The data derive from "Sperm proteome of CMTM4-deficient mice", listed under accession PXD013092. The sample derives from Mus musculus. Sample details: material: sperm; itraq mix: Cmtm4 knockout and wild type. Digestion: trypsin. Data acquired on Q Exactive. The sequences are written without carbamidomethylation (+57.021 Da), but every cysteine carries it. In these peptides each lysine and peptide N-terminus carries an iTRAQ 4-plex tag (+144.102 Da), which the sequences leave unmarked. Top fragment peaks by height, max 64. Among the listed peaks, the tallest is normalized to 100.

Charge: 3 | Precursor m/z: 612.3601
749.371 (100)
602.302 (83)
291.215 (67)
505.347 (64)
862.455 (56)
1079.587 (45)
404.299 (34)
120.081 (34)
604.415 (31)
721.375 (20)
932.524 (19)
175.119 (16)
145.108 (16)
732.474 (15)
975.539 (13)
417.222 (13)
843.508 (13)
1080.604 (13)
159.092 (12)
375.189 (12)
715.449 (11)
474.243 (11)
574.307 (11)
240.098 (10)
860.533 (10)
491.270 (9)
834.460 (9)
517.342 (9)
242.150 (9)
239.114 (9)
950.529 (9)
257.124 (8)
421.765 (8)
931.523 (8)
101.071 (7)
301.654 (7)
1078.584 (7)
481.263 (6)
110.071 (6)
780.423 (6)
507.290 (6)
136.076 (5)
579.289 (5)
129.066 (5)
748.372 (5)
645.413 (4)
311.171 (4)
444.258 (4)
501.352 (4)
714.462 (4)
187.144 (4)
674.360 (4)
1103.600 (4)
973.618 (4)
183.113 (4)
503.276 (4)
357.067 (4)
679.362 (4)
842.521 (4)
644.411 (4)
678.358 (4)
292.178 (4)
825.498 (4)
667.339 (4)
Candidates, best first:
  SGQGQFLIQQVTLK	very high, 99%
Modified residues: only the fixed ones
Precursor error: +1.6 ppm
Share of listed intensity explained: 70%
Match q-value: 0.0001
Protein: Mannosyl-oligosaccharide glucosidase (Mogs, Q80UM7)
Taxon: Mus musculus
Measured neutral mass: 1834.058 Da
Termini: one end was not made by the enzyme
Order taken from the database: S1-Q3
Assigned peaks: 101.071 Q immonium, 120.081 F immonium, 145.108 cleaved tag, 242.150 int(IQ), 257.124 int(QQ), 291.215 y_1, 404.299 y_2, 417.222 b_3, 421.765 y_6-H2O^2+, 474.243 b_4, 505.347 y_3, 574.307 a_5, 602.302 b_5, 604.415 y_4, 714.462 y_5-H2O, 715.449 y_5-NH3, 721.375 a_6, 732.474 y_5, 749.371 b_6, 834.460 a_7, 842.521 y_6-H2O, 843.508 y_6-NH3, 860.533 y_6, 862.455 b_7, 973.618 y_7, 975.539 b_8, 1103.600 b_9